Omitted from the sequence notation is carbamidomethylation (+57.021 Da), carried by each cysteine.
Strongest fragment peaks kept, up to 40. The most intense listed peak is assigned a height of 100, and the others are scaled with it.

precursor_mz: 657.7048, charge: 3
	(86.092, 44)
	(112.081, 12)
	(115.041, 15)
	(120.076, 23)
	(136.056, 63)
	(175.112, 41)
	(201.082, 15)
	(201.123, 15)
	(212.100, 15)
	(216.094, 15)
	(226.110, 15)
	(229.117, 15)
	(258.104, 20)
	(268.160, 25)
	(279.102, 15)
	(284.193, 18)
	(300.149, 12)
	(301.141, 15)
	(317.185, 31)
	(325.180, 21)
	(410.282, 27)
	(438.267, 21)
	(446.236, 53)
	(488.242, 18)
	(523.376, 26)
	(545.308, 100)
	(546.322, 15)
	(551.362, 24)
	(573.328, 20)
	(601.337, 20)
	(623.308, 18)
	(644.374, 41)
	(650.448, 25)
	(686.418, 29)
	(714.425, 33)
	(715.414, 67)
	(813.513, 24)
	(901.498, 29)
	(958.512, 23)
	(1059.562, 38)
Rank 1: YPGIGLLVVTGGEAVVEAAR, 0.99
Molecular formula: C89H147N23O27; Calculated mass: 1970.0837 Da; Error: +4.5 ppm; Matched intensity: 53%; Backbone bonds with an ion: 12 of 19; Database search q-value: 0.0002; Order not shown by the fragments: Y1-G5, G12-E13, A18-R20
Labelled peaks:
317.185,y3
446.236,y4
545.308,y5
644.374,y6
715.414,y7
901.498,y9
958.512,y10
1059.562,y11
488.242,b5
601.337,b6
714.425,b7
813.513,b8
686.418,a7
201.123,internal VT
229.117,internal VE
438.267,internal PGIGL
551.362,internal PGIGLL

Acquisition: The protease used was trypsin.